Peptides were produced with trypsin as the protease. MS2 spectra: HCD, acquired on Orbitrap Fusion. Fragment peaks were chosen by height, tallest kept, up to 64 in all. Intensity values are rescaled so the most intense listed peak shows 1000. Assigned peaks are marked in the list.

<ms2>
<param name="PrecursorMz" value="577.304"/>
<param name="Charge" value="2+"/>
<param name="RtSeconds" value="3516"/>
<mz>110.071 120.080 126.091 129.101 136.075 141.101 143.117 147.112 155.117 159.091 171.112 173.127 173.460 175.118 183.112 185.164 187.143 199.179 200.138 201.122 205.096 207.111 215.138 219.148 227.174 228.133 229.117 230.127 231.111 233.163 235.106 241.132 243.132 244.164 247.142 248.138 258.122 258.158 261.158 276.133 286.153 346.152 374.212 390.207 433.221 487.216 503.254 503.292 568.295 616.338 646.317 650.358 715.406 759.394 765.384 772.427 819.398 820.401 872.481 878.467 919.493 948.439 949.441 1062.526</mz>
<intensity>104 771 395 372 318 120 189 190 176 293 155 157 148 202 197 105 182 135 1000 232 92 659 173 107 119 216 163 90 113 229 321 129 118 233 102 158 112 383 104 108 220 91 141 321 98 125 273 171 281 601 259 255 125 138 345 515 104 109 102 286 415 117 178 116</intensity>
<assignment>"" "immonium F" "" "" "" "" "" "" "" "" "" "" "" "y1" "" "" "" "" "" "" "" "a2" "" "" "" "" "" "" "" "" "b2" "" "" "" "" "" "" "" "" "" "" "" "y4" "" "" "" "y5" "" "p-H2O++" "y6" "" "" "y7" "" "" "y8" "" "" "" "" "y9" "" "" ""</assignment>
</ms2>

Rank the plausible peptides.
SFFGVIEAAGR, very strong

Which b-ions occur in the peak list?
b2.

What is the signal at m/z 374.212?
Peak m/z 374.212 -> y4: the last 4 residues (AAGR), charge 1+.

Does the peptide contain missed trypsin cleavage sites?
Missed cleavages: none.